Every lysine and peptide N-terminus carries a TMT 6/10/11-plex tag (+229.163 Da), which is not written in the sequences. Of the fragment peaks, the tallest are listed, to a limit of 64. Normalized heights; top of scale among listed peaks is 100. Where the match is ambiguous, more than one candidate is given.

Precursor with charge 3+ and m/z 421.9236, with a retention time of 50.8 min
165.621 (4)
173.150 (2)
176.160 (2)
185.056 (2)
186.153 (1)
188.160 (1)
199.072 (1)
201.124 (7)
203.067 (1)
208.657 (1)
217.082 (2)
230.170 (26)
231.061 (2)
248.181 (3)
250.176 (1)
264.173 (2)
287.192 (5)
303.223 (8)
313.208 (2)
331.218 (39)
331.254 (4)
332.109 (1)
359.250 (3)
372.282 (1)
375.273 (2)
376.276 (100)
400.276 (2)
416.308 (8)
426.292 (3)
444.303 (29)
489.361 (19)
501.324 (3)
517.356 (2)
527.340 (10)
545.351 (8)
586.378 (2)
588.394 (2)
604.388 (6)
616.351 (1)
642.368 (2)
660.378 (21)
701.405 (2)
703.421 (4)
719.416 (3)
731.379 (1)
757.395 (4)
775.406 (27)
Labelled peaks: 376.276 y1 +K | 489.361 y2 +L | 604.388 y3 +D | 719.416 y4 +D | 331.218 b1 +T | 444.303 b2 +L | 545.351 b3 +T | 660.378 b4 +D | 775.406 b5 +D | 359.250 y1-NH3 | 586.378 y3-H2O | 701.405 y4-H2O | 426.292 b2-H2O | 527.340 b3-H2O | 642.368 b4-H2O | 757.395 b5-H2O | 303.223 a1 | 416.308 a2 | 517.356 a3 | 199.072 TD-H2O internal | 203.067 DD-CO internal | 217.082 TD internal | 231.061 DD internal | 332.109 TDD internal | 230.170 whole tag
Sequence: TLTDDLK, very strong, 99%
Mods: only the fixed ones; Chemical formula: C50[13C]8H100N10[15N]2O18; Calculated monoisotopic mass: 1262.7488 Da; Mass error: +0.2 ppm; Intensity explained: 86%; Bonds covered: 6 of 6; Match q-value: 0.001; Source protein: RE74917p (tobi, Q9VBR6); Residues: 316-322; Precursor neutral mass: 1262.749 Da

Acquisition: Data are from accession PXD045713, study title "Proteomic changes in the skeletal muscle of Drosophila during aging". The sample is from Drosophila melanogaster. Sample conditions: run type: fraction series; strain: w1118; material: thorax (skeletal muscle), male; mixed conditions: age 1 week and 8 weeks; fraction: 15. Digestion: trypsin. Run on Orbitrap Fusion, fragmented with HCD.